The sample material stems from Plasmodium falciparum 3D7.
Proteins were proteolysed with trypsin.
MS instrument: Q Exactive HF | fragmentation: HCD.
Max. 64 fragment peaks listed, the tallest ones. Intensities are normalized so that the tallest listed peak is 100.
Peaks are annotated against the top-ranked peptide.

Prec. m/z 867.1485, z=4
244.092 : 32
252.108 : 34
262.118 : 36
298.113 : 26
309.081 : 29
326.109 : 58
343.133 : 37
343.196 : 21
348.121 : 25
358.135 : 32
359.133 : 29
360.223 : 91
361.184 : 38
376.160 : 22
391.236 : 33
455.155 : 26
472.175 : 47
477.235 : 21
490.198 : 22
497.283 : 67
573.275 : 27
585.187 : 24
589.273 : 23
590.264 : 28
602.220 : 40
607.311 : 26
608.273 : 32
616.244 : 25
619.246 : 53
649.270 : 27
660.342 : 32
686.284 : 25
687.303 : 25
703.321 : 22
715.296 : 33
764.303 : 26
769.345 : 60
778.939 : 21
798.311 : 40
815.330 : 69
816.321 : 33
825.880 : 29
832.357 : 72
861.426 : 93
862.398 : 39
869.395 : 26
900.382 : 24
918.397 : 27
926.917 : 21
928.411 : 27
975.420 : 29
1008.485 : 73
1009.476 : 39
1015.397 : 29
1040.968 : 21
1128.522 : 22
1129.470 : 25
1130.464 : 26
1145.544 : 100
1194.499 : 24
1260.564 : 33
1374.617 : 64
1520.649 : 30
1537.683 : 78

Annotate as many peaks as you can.
  360.223 y3
  497.283 y4
  660.342 y5
  861.426 y7
  1008.485 y8
  1145.544 y9
  573.275 y9^2+
  1260.564 y10
  1374.617 y11
  1537.683 y12
  769.345 y12^2+
  825.880 y13^2+
  869.395 y14^2+
  361.184 b3
  589.273 b5
  703.321 b6
  832.357 b7
  343.196 y3-NH3
  1128.522 y9-NH3
  1520.649 y12-NH3
  686.284 b6-NH3
  815.330 b7-NH3
  928.411 b8-NH3
  244.092 internal NE
  252.108 internal HN
  262.118 internal FN
  343.133 internal NNN
  358.135 internal NNE
  376.160 internal FNN
  472.175 internal NNNE

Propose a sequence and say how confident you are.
{"NVFNNNEIVNNNNNNSIYNDHFSNYHNVK": "99%"}